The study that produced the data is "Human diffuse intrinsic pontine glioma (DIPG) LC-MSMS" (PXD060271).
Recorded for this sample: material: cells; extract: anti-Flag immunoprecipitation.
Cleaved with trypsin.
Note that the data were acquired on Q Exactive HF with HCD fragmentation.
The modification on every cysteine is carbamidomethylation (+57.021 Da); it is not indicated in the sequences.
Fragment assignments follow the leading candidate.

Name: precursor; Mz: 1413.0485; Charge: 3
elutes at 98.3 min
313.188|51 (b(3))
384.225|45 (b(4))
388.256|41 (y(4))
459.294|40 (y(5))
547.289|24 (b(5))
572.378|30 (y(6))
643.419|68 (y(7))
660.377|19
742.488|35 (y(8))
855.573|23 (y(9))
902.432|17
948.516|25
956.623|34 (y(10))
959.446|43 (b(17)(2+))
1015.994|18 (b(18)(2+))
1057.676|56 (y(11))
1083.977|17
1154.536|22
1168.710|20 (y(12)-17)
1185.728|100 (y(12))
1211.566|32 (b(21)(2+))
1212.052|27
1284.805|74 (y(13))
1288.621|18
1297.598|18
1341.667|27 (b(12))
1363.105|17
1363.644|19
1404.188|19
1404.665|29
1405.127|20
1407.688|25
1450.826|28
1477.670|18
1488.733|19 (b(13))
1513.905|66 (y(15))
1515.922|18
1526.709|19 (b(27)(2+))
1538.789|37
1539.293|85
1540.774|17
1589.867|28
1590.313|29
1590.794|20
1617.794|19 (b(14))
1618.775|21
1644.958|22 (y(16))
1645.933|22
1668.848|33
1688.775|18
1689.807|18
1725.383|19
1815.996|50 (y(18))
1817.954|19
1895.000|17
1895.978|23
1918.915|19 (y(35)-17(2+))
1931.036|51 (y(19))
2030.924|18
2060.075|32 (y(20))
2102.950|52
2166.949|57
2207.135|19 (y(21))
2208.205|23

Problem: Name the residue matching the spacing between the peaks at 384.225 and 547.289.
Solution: Here the gap is 163.064, a match for tyrosine (Y) with its residue mass of 163.063.

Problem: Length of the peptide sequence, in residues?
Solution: 39 residues in total.

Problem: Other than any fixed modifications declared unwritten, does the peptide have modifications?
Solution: Yes, specifically oxidation on M7 and deamidation on N21.

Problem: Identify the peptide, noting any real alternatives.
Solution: AIQAYGM(+15.99)KPHDIFEANDLFEN(+0.98)GNMTQVQTTLVALAGLAK (prob. 85%) or none of these (prob. 15%)

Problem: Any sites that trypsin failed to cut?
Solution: Missed cleavages: none.

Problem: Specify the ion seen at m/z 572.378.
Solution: m/z 572.378 is y(6): the last 6 residues (LAGLAK), charge 1+.